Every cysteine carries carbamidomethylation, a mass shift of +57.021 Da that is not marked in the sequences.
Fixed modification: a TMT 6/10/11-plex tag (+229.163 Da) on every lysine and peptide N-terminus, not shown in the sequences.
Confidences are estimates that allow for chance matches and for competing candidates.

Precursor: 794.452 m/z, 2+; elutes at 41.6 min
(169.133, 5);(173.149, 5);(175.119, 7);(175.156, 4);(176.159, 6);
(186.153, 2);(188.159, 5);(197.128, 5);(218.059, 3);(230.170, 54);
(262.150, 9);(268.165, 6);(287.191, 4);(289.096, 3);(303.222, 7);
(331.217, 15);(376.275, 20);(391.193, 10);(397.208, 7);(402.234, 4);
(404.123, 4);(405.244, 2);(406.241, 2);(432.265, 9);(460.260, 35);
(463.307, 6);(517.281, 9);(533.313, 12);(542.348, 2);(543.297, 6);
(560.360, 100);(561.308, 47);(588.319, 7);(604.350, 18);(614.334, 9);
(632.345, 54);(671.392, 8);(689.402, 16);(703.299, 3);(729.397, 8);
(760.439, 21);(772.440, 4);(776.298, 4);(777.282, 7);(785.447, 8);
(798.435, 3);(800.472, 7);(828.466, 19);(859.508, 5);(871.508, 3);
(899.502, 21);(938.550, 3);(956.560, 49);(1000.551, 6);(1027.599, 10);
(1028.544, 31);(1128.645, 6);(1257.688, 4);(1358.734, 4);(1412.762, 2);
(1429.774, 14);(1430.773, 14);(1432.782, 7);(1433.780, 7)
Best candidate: TETAPVAEPSK
Chance of being right: 0.99
Modified residues: only the fixed ones; Elemental formula: C64[13C]8H120N14[15N]2O23; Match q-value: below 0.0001; Source protein: Signal recognition particle subunit SRP68 (Srp68, Q9VSS2); Protein positions: 17-27; Taxon: Drosophila melanogaster; Observed mass: 1586.889 Da; Residues whose order the peaks leave open: none
Peak annotations: 169.133 -> int. PV-CO, 197.128 -> int. PV, 230.170 -> intact tag, 268.165 -> int. APV, 303.222 -> a1, 331.217 -> b1, 376.275 -> y1, 397.208 -> int. PVAE, 432.265 -> a2, 460.260 -> b2, 463.307 -> y2, 533.313 -> a3, 542.348 -> y3-H2O, 543.297 -> b3-H2O, 560.360 -> y3, 561.308 -> b3, 604.350 -> a4, 614.334 -> b4-H2O, 632.345 -> b4, 671.392 -> y4-H2O, 689.402 -> y4, 729.397 -> b5, 760.439 -> y5, 785.447 -> precursor-H2O^2, 800.472 -> a6, 828.466 -> b6, 859.508 -> y6, 871.508 -> a7, 899.502 -> b7, 938.550 -> y7-H2O, 956.560 -> y7, 1000.551 -> a8, 1027.599 -> y8, 1028.544 -> b8, 1128.645 -> y9, 1257.688 -> y10

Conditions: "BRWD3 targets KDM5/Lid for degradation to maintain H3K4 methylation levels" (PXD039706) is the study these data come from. The sample analysed here came from Drosophila melanogaster. The sample: material: embryos; time: 18-24 h after egg laying; extract: anti-HA immunoprecipitation; mixed conditions: BRWD3-HA IP and Oregon-R control IP, 3 replicates each. Digestion: trypsin. Fragmentation was carried out by HCD, with Orbitrap Fusion as the instrument.